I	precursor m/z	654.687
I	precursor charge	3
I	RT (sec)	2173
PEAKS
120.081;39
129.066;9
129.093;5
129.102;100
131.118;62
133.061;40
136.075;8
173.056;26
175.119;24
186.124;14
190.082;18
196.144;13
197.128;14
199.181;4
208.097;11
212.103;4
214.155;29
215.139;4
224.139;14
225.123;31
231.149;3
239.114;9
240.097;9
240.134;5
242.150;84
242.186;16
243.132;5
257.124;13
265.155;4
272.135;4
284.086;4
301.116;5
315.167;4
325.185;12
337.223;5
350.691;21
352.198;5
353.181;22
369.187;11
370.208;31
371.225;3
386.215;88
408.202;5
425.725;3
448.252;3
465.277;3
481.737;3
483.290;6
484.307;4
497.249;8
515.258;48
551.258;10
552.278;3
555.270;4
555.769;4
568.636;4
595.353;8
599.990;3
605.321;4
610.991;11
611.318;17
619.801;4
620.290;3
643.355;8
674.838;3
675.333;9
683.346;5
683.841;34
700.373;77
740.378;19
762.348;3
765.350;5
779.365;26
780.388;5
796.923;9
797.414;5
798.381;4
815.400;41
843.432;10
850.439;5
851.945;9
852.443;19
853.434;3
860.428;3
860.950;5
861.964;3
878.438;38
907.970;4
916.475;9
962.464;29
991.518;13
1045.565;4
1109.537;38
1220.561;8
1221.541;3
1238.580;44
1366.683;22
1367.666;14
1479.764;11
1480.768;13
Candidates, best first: {"IQQIIKEFFN[+0.9840]GKEPNR": "99%"}
Modified residues: deamidation on N10; Intensity explained: 64%; Protein match: Endoplasmic reticulum chaperone BIP (PF3D7_0917900, Q8I2X4); Residues: 368-383; Species: Plasmodium falciparum; Stretches of unproven order: I1-Q2, P14-N15
Labelled peaks: imm F (120.08) | internal N[+0.9840]G (173.06) | y1 (175.12) | internal GK (186.12) | internal PN (212.10) | a2 (214.16) | b2-H2O (224.14) | b2-NH3 (225.12) | b2 (242.15) | internal IK (242.19) | internal QQ (257.12) | y2-NH3 (272.14) | internal GKE (315.17) | y6 2+ (350.69) | b3-H2O (352.20) | b3-NH3 (353.18) | y3-NH3 (369.19) | b3 (370.21) | y3 (386.22) | y7 2+ (408.20) | b4-H2O (465.28) | y8 2+ (481.74) | b4 (483.29) | y4-H2O (497.25) | y4 (515.26) | internal KEFF (552.28) | y9 2+ (555.27) | y9 2+ isotope (555.77) | y10 2+ (619.80) | y5 (643.36) | y11-H2O 2+ (674.84) | y11-NH3 2+ (675.33) | y6-NH3 (683.35) | y11 2+ (683.84) | y6 (700.37) | y12 2+ (740.38) | y13 2+ (796.92) | y7-NH3 (798.38) | y7 (815.40) | y14-H2O 2+ (851.95) | y14-NH3 2+ (852.44) | y14 2+ (860.95) | y15-NH3 2+ (916.48) | y8 (962.46) | y9 (1109.54) | y10-H2O (1220.56) | y10-NH3 (1221.54) | y10 (1238.58) | y11 (1366.68) | y12 (1479.76) | y12 isotope (1480.77)

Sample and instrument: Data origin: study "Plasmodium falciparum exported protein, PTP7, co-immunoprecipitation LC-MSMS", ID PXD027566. Species sampled: Plasmodium falciparum 3D7. Recorded for this sample: material: infected red blood cells, mid-trophozoite stage; genotype: PTP7-GFP endogenous tag; treatment: GFP-Trap pull-down of PTP7-GFP; time: mid-trophozoite stage; medium: RPMI 1640 with human serum and AlbuMAX II, human red blood cells; extract: co-immunoprecipitation eluate (GFP-Trap). Peptides were produced with trypsin as the protease. MS/MS acquired on Q Exactive HF.